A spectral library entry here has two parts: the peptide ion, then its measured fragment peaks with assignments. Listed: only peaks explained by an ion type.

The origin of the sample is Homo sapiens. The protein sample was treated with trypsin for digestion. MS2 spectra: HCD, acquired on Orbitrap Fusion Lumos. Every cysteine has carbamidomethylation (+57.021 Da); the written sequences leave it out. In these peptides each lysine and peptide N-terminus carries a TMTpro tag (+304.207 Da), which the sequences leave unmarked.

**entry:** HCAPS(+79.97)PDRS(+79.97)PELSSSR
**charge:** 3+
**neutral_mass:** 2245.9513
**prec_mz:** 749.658
peak;mz;Abundance;assignment
1;175.1186;153;y1
2;301.6556;87;b2²⁺
3;337.1740;60;b3²⁺
4;414.2782;58;a1
5;436.2144;123;y4
6;442.2736;164;b1
7;500.7614;169;y9-H3PO4²⁺
8;549.2984;208;y5
9;549.7516;111;y9²⁺
10;602.3038;179;b2
11;604.3020;75;b8-H3PO4²⁺
12;606.8013;278;y11-H3PO4²⁺
13;645.3466;76;a3
14;655.7899;215;y11²⁺
15;673.3402;339;b3
16;678.3362;142;y6
17;687.8000;160;b9-H3PO4²⁺
18;716.9979;999;p-H3PO4³⁺
19;738.8259;69;y13-H3PO4²⁺
20;743.9875;56;p-NH3³⁺
21;757.3821;85;y7-H2O
22;775.3928;885;y7
23;839.4145;397;b5-H3PO4
24;844.4139;134;y8-H3PO4
25;1051.4926;107;b7-H3PO4
Confidence: 99%

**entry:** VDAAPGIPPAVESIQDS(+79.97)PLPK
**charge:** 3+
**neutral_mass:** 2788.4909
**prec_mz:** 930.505
peak;mz;Abundance;assignment
1;155.0810;27;PG internal
2;195.1120;25;PP internal
3;266.1491;102;PPA internal
4;274.6895;28;y2²⁺
5;305.2135;33;intact tag
6;365.2175;161;PGIP internal
7;397.2073;18;PAVE internal
8;404.2822;68;b1
9;414.2690;29;y5-H3PO4²⁺
10;451.3190;89;y1
11;471.7813;19;y6-H3PO4²⁺
12;494.2596;151;PPAVE internal
13;519.3091;94;b2
14;548.3716;926;y2
15;581.2914;75;PPAVES internal
16;590.3459;141;b3
17;633.3871;37;a4
18;661.3827;544;b4
19;661.4550;31;y3
20;758.5078;207;y4
21;815.4561;352;b6
22;827.5291;83;y5-H3PO4
23;882.4938;164;y14-H3PO4²⁺
24;900.5444;229;a7
25;925.5054;29;y5
26;928.5394;999;b7
27;942.5554;161;y6-H3PO4
28;1040.5308;30;y6
29;1070.6130;35;y7-H3PO4
30;1151.5673;35;y7-NH3
31;1183.6962;21;y8-H3PO4
32;1270.7290;24;y9-H3PO4
33;1399.7700;22;y10-H3PO4
34;1666.9275;19;y13-H3PO4
Confidence: 99%

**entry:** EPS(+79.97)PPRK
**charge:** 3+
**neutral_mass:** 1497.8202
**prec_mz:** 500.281
peak;mz;Abundance;assignment
1;305.2137;23;intact tag
2;392.7528;14;y4-NH3²⁺
3;401.2664;241;y4²⁺
4;406.2616;18;a1
5;434.2566;152;b1
6;451.3192;25;y1
7;467.6209;999;p-H3PO4³⁺
8;484.3034;187;y6-H3PO4²⁺
9;600.3306;105;b3-H3PO4
10;687.4462;40;y3-NH3
11;967.5993;19;y6-H3PO4
Confidence: 98%